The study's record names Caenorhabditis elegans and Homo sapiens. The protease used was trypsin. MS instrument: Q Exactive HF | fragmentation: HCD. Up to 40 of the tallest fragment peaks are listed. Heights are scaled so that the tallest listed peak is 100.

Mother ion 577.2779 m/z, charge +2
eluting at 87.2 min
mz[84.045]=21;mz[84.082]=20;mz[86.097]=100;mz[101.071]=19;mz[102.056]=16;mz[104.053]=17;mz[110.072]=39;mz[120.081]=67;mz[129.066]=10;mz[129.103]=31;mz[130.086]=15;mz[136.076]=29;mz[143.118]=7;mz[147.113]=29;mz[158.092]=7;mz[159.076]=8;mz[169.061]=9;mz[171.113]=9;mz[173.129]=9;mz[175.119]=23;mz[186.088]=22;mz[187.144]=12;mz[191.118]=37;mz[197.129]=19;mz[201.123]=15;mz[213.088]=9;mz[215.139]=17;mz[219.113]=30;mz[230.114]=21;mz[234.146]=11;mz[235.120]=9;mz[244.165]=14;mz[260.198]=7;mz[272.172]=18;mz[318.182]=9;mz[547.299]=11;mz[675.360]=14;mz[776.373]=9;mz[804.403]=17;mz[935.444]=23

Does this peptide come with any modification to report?
None.

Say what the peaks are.
y1+ (175.119), y2+ (272.172), y4+ (547.299), y5+ (675.360), y6+ (804.403), y7+ (935.444), b2+ (219.113), y1-NH3+ (158.092), a2+ (191.118), immonium E-H2O (84.045), immonium Q (101.071), immonium E (102.056), immonium M (104.053), immonium F (120.081)

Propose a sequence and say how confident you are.
AFMEQFQPR
Chance of being right: 99%
Other contenders: n/a

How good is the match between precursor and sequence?
Since the calculated m/z is 577.2766, the error works out to +2.3 ppm.